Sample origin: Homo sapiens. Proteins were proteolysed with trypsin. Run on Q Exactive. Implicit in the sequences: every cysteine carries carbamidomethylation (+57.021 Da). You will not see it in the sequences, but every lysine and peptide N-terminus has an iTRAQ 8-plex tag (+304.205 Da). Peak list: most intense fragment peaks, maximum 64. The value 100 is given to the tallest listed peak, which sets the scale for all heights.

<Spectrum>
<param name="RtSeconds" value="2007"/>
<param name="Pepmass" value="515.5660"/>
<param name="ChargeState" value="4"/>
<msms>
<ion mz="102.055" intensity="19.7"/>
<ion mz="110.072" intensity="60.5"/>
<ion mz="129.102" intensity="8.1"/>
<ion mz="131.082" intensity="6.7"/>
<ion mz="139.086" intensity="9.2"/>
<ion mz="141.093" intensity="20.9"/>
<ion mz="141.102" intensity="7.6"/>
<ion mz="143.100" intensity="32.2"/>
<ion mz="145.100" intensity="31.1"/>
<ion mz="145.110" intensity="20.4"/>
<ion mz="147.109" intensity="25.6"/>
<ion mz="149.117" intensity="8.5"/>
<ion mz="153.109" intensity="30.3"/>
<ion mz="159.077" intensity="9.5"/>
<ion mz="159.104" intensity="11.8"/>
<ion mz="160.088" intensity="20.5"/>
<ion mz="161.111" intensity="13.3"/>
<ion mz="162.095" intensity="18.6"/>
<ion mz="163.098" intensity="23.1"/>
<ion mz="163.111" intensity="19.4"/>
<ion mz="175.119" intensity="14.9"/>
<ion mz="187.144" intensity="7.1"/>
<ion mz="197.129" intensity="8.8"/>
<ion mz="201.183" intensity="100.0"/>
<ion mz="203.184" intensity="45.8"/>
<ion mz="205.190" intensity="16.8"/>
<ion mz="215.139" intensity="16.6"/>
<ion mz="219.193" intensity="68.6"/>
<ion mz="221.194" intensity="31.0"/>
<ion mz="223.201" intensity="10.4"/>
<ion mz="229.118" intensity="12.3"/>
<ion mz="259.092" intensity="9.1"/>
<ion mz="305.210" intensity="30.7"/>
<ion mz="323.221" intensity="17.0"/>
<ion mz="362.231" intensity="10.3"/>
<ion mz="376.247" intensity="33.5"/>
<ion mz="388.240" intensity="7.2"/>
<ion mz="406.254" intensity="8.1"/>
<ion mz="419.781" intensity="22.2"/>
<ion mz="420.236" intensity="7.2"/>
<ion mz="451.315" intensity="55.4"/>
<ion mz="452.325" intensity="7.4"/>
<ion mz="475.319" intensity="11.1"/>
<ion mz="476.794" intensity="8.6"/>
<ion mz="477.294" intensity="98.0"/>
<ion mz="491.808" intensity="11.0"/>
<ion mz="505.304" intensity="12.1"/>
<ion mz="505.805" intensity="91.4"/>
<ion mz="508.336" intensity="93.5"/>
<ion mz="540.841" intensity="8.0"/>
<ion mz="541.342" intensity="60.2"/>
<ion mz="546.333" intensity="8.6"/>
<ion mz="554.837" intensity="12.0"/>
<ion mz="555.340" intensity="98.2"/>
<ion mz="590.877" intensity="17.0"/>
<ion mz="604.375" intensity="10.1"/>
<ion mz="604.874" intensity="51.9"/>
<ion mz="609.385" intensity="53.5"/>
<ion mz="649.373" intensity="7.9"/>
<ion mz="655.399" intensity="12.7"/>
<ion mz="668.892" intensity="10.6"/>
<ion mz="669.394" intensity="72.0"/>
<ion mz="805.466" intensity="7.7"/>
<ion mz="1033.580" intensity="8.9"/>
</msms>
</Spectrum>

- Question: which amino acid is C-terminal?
  Lysine [K].

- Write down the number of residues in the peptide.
  The peptide has 11 residues.

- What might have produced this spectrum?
  TKDGVVEITGK, 0.99

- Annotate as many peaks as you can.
  102.055: immonium E | 305.210: whole tag | 406.254: b1 | 419.781: b2^2 | 451.315: y1 | 477.294: b3^2 | 505.805: b4^2 | 508.336: y2 | 546.333: b5-H2O^2 | 555.340: b5^2 | 604.874: b6^2 | 609.385: y3 | 669.394: b7^2

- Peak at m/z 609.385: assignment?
  What appears at m/z 609.385 is y3, namely the last 3 residues (TGK), charge 1+.

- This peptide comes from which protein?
  Heat shock protein beta-1 (HSPB1, P04792), residues 113 to 123.

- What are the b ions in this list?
  b1, b2, b3, b4, b5, b6 and b7.

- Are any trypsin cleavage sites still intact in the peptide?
  The chain stayed uncut after K2, which makes 1.